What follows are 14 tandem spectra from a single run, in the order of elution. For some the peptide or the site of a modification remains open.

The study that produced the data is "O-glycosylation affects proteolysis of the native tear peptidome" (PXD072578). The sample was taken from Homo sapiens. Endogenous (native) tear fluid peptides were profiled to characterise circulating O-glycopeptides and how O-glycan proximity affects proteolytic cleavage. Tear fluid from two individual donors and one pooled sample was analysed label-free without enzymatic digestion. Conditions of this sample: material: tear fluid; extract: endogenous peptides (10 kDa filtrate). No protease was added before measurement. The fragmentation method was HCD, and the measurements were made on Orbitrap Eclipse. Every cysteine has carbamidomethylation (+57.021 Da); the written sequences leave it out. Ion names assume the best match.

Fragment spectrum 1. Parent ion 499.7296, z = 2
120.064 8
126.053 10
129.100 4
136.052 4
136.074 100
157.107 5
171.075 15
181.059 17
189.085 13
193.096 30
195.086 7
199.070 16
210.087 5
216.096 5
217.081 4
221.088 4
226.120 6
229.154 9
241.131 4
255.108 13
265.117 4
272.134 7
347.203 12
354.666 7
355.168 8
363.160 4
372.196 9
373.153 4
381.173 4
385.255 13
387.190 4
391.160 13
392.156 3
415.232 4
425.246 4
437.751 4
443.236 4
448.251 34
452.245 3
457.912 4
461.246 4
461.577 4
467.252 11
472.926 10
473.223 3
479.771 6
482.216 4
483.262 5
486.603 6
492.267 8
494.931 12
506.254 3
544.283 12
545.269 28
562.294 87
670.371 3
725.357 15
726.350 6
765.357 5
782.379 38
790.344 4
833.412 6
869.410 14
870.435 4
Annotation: 120.064 [y1], 136.074 [Imm-Y], 189.085 [a2], 199.070 [b2-H2O], 216.096 [int. NT], 217.081 [b2], 347.203 [y3], 354.666 [y6-NH3++], 372.196 [int. NTR], 443.236 [int. NTRA], 448.251 [y4], 544.283 [y5-H2O], 545.269 [y5-NH3], 562.294 [y5], 725.357 [y6], 765.357 [y7-NH3], 782.379 [y7], 790.344 [b7-H2O], 869.410 [y8]
Matches:
  ESGYNTRAT, 0.99
Molecular formula: C40H63N13O17 | Mass error: -1.8 ppm | Intensity explained: 57% | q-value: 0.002 | Residues the ladder does not order: R7-A8

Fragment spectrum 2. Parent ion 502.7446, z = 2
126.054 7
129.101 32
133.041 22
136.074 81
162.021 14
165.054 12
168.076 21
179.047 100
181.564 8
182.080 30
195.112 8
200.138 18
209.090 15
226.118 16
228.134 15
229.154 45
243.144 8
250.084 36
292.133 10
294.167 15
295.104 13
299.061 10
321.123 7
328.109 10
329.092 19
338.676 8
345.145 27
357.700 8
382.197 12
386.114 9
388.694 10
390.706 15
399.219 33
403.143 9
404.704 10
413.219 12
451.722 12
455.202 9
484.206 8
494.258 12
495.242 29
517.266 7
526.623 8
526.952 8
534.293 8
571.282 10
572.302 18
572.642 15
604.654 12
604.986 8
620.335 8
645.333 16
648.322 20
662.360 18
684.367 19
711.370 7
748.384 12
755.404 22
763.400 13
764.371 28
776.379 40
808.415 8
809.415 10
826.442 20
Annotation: 133.041 [Imm-C(cam)], 179.047 [y1], 226.118 [b2-NH3], 243.144 [b2], 250.084 [y2], 321.123 [y3], 571.282 [b5], 684.367 [b6], 755.404 [b7], 809.415 [b8-NH3], 826.442 [b8]
Matches:
  KNQAEIAAC, 0.95
Molecular formula: C40H69N13O15S | Mass error: -1.0 ppm | Intensity explained: 24% | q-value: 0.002 | Residues the ladder does not order: K1-N2, Q3-E5

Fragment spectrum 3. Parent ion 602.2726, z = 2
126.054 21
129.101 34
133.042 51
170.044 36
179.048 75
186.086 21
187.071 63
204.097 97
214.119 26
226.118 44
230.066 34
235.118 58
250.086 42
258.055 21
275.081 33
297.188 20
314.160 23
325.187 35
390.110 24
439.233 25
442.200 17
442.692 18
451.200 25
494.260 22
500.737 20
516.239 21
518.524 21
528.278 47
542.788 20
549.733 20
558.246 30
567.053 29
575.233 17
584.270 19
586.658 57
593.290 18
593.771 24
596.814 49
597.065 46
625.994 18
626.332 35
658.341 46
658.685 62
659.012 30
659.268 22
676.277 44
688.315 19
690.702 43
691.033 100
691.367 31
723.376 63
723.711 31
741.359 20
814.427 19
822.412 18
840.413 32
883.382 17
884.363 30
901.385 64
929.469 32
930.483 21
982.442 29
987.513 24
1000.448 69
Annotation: 133.042 [a1], 186.086 [y2-H2O], 187.071 [y2-NH3], 204.097 [y2], 226.118 [int. PGA], 258.055 [b2-NH3], 275.081 [b2], 325.187 [int. PGAV], 390.110 [b3], 439.233 [int. PGAVN], 451.200 [b9++], 500.737 [b10++], 528.278 [y6], 575.233 [b5], 593.771 [p-NH3++], 676.277 [b6], 814.427 [y9], 883.382 [b9-H2O], 884.363 [b9-NH3], 901.385 [b9], 929.469 [y10], 982.442 [b10-H2O], 1000.448 [b10]
Matches:
  CNDGKTPGAVNA, 0.95
Molecular formula: C47H78N16O19S | Mass error: -3.6 ppm | Intensity explained: 38% | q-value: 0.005 | Residues the ladder does not order: C1-N2, G4-K5, P7-A9, N11-A12

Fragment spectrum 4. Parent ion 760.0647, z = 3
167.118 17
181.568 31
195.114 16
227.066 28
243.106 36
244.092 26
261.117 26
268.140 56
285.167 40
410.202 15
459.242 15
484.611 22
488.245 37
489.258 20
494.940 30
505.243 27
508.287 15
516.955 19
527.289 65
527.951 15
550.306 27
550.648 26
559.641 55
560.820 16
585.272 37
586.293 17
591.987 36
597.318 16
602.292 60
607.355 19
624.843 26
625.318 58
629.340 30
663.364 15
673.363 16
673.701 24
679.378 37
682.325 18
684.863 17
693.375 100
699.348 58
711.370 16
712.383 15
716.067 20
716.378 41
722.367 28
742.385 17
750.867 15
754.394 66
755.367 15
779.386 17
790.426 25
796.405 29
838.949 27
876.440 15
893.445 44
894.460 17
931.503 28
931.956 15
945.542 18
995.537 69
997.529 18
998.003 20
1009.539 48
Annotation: 167.118 [int. PP-CO], 195.114 [int. PP], 243.106 [y2-H2O], 244.092 [y2-NH3], 261.117 [y2], 268.140 [b2-NH3], 285.167 [b2], 488.245 [int. GHHR], 505.243 [y4], 585.272 [y5-NH3], 602.292 [y5], 624.843 [b11++], 682.325 [y6-NH3], 684.863 [b12-NH3++], 693.375 [b12++], 699.348 [y6], 722.367 [y12-NH3++], 750.867 [y13-NH3++], 754.394 [p-NH3+++], 779.386 [y7-NH3], 790.426 [b14++], 796.405 [y7], 838.949 [b15++], 876.440 [y8-NH3], 893.445 [y8], 997.529 [y18++], 1009.539 [b18++]
Matches:
  QRPPKPGGHHRHPPPPPFQN, 0.90
Molecular formula: C103H152N36O24 | Mass error: -2.5 ppm | Intensity explained: 49% | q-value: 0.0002 | Residues the ladder does not order: Q1-R2, P3-R11, P17-F18, Q19-N20

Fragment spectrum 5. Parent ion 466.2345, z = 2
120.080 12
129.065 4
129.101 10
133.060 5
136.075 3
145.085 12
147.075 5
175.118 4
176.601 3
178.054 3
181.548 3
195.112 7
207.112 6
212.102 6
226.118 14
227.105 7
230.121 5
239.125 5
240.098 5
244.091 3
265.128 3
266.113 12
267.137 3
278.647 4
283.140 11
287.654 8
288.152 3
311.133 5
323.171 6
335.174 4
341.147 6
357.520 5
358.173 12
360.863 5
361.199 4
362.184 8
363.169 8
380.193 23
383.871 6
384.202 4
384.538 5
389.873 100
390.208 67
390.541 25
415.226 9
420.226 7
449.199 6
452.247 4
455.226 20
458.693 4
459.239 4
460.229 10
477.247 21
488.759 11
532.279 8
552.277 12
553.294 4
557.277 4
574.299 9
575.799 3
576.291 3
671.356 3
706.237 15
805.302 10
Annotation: 133.060 [y2], 244.091 [y3-NH3], 265.128 [b3-H2O], 266.113 [b3-NH3], 283.140 [b3], 323.171 [int. PPQ], 341.147 [y4-NH3], 358.173 [y4], 362.184 [b4-H2O], 363.169 [b4-NH3], 380.193 [b4], 420.226 [int. PPPQ], 455.226 [y5], 459.239 [b5-H2O], 477.247 [b5], 552.277 [y6], 557.277 [b6-NH3], 574.299 [b6], 671.356 [b7]
Matches:
  QGPPPPPQGG, 0.98
Molecular formula: C41H62N12O13 | Mass error: -1.6 ppm | Intensity explained: 28% | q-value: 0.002 | Residues the ladder does not order: Q1-P3

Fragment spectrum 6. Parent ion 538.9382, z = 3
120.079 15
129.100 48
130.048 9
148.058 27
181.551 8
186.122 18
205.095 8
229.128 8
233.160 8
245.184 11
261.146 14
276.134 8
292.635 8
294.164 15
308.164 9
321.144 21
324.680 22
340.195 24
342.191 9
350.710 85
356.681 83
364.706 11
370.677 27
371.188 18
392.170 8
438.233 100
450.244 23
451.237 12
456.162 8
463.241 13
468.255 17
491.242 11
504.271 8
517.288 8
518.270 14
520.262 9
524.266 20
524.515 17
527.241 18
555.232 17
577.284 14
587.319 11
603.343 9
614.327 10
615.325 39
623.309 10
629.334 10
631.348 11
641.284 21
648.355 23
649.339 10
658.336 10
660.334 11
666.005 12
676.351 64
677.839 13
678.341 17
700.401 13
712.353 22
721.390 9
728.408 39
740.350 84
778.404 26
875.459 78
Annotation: 120.079 [Imm-F], 130.048 [y1-H2O], 148.058 [y1], 186.122 [b2], 261.146 [y2], 292.635 [b6++], 321.144 [b7++], 340.195 [int. PGGK], 370.677 [b8++], 438.233 [y8++], 463.241 [b5-CH4SO], 468.255 [int. PGGKQ], 518.270 [y4-H2O], 520.262 [b6-CH4SO], 527.241 [b5], 577.284 [b7-CH4SO], 615.325 [int. PGGKQF], 641.284 [b7], 676.351 [b8-CH4SO], 677.839 [b14++], 678.341 [b14++ iso1], 712.353 [a8], 721.390 [y6], 740.350 [b8], 778.404 [y7], 875.459 [y8]
Matches:
  GKGM(+15.99)HGGVPGGKQFIE, 0.98
Molecular formula: C70H111N21O21S | Mass error: -3.5 ppm | Intensity explained: 52% | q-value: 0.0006 | Residues the ladder does not order: G1-K2, G3-H5, G11-F14

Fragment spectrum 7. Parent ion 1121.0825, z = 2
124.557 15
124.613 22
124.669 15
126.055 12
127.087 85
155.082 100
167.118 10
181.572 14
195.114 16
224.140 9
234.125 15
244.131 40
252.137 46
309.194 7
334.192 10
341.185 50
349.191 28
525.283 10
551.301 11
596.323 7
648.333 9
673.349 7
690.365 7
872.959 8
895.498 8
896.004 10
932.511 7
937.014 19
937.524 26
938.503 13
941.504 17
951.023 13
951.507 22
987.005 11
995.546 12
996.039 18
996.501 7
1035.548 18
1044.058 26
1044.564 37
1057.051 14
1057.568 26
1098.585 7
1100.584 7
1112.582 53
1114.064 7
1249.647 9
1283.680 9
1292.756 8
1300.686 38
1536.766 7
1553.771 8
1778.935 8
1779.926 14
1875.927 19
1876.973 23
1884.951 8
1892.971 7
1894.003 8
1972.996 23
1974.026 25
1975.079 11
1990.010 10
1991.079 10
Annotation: 127.087 [a2], 155.082 [b2], 167.118 [int. PP-CO], 195.114 [int. PP], 224.140 [a3], 234.125 [b3-H2O], 244.131 [y2], 252.137 [b3], 341.185 [y3], 349.191 [b4], 525.283 [b6-H2O], 941.504 [b10], 1035.548 [y20-NH3++], 1044.058 [y20++], 1044.564 [y20++ iso1], 1112.582 [p-NH3++], 1300.686 [y12], 1778.935 [y17-NH3], 1779.926 [y17-NH3 iso1]
Matches:
  GPPPPPQGGRPPRPAQGQQPPQ, 0.90
Molecular formula: C98H153N33O28 | Mass error: -2.6 ppm | Intensity explained: 53% | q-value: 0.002 | Residues the ladder does not order: G1-P2, P5-R10, P11-Q19, P21-Q22

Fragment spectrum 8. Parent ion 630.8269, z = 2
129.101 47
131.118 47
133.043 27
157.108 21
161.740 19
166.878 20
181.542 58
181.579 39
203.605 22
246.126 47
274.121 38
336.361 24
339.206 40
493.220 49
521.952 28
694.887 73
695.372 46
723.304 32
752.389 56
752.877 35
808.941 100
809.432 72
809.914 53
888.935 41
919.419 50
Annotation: none
Matches: none found

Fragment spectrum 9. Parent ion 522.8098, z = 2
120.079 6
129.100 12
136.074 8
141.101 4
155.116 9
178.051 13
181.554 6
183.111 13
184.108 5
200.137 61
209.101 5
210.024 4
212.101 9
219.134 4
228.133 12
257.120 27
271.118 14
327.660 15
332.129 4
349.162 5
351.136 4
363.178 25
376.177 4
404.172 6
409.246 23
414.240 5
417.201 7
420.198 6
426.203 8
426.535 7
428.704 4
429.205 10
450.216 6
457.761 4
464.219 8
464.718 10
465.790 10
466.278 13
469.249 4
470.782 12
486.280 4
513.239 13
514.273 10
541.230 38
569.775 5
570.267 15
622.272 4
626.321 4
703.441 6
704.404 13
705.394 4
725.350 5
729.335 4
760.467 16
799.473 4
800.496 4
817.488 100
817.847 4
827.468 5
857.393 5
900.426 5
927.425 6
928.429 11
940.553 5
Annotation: 200.137 [a2], 219.134 [y2], 228.133 [b2], 409.246 [y8++], 429.205 [b5], 465.790 [y9++], 703.441 [y6], 760.467 [y7], 799.473 [y8-H2O], 817.488 [y8]
Matches:
  NLGGSKRISI, 0.98
Molecular formula: C44H81N15O14 | Mass error: -3.5 ppm | Intensity explained: 35% | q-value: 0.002 | Residues the ladder does not order: K6-I8, S9-I10
Apparently also in the isolation window: RSCHLAMAPNHAVV, charge 3, m/z 521.59; its peaks: 404.172 [b3], 541.230 [b4], 725.350 [b6], 927.425 [b8]

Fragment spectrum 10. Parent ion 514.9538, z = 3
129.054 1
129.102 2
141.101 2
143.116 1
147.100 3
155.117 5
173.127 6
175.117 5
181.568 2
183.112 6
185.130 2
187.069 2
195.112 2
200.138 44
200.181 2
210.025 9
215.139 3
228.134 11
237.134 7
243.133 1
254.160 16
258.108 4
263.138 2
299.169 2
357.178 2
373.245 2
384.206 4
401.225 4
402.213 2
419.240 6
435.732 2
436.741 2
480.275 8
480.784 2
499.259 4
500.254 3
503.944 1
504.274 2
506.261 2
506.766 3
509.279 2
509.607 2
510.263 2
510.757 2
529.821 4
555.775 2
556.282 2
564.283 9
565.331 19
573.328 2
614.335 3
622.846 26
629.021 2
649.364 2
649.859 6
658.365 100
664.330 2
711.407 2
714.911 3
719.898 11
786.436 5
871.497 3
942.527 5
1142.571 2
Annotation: 175.117 [y1], 185.130 [int. IA], 187.069 [int. AD], 200.138 [a2], 228.134 [b2], 258.108 [int. ADA], 299.169 [b3], 357.178 [int. ADAV], 480.275 [y8++], 509.279 [p-NH3+++], 529.821 [y9++], 565.331 [y10++], 614.335 [y11-NH3++], 622.846 [y11++], 649.364 [y12-H2O++], 649.859 [y12-NH3++], 658.365 [y12++], 714.911 [y13++], 871.497 [y7-NH3], 942.527 [y8-NH3]
Matches:
  NIADAVACAKRVVR, 0.98
Molecular formula: C64H115N23O19S | Mass error: -4.2 ppm | Intensity explained: 62% | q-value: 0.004 | Residues the ladder does not order: A7-V13

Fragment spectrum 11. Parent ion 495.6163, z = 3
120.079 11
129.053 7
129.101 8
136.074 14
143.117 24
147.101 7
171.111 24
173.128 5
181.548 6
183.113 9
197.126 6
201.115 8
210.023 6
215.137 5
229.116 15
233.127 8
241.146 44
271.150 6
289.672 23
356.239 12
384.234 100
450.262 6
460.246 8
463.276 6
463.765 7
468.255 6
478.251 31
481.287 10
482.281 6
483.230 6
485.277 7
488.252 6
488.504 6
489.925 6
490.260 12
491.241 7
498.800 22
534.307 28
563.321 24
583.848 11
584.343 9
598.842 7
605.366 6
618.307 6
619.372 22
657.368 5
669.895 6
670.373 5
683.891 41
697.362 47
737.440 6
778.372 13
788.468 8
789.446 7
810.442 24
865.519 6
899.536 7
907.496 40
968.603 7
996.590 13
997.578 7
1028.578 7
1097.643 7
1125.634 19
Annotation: 136.074 [Imm-Y], 197.126 [y2-H2O], 215.137 [y2], 241.146 [b4++], 271.150 [b2], 289.672 [b5++], 356.239 [a3], 384.234 [b3], 463.276 [b4-H2O], 481.287 [b4], 483.230 [int. YYR], 534.307 [y4], 697.362 [y5], 788.468 [b7], 810.442 [y6], 907.496 [y7]
Matches:
  RNLPPPLYYRPV, 0.98
Molecular formula: C71H109N19O16 | Mass error: -1.9 ppm | Intensity explained: 43% | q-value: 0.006 | Residues the ladder does not order: R1-N2, Y9-R10, P11-V12

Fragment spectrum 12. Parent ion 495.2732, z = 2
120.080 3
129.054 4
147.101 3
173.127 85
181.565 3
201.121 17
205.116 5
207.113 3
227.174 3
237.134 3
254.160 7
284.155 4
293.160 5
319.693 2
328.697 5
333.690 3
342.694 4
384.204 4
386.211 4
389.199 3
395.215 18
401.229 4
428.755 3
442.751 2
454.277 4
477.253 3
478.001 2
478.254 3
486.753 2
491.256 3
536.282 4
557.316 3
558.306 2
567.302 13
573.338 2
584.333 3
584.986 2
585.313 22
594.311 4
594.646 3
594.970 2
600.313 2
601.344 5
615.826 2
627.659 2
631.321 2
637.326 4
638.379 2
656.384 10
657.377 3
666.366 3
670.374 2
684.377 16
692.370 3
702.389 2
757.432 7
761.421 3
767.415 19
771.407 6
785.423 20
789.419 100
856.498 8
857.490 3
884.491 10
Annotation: none
Matches: not identified

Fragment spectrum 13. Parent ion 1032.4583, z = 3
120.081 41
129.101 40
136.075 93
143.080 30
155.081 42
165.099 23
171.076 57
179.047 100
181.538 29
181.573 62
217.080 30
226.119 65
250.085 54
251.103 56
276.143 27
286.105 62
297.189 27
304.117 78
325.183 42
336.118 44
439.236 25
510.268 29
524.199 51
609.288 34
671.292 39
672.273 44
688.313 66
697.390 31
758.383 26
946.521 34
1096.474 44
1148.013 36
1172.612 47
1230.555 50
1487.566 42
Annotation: none
Matches: unidentified

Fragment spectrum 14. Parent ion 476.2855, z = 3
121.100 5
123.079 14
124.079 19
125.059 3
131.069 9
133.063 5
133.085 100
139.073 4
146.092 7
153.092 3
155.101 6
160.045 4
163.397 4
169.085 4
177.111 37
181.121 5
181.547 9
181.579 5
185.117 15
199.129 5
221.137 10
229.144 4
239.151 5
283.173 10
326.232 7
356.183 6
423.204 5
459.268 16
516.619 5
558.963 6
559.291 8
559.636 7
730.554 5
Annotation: none
Matches: not identified